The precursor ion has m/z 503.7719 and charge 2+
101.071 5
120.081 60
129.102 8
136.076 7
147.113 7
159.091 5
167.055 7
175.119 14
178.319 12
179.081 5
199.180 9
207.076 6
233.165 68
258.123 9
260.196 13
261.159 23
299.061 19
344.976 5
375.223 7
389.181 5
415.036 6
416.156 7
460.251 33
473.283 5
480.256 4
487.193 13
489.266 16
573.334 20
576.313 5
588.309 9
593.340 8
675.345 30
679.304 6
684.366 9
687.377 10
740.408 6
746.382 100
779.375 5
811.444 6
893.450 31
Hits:
* LFAWNDLK: 99%
Modified residues: none | Calculated monoisotopic mass: 1005.5284 Da | Explained intensity: 64% | Cleavages seen: 7 of 7 | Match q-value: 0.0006
Assignments:
101.071 5 none
120.081 60 Imm-F
129.102 8 y1-H2O
136.076 7 none
147.113 7 y1
159.091 5 Imm-W
167.055 7 none
175.119 14 none
178.319 12 none
179.081 5 none
199.180 9 none
207.076 6 none
233.165 68 a2
258.123 9 AW internal
260.196 13 y2
261.159 23 b2
299.061 19 none
344.976 5 none
375.223 7 y3
389.181 5 none
415.036 6 none
416.156 7 WND internal
460.251 33 none
473.283 5 none
480.256 4 none
487.193 13 AWND internal
489.266 16 y4
573.334 20 none
576.313 5 none
588.309 9 none
593.340 8 none
675.345 30 y5
679.304 6 none
684.366 9 none
687.377 10 none
740.408 6 none
746.382 100 y6
779.375 5 none
811.444 6 none
893.450 31 y7

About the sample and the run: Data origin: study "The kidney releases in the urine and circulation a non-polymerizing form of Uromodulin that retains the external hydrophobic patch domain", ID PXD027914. Sample details: organism: Homo sapiens; method: Orbitrap Fusion Lumos, trypsin digest, EThcD. Enzymatic digestion was performed using trypsin. Precursors were fragmented using HCD.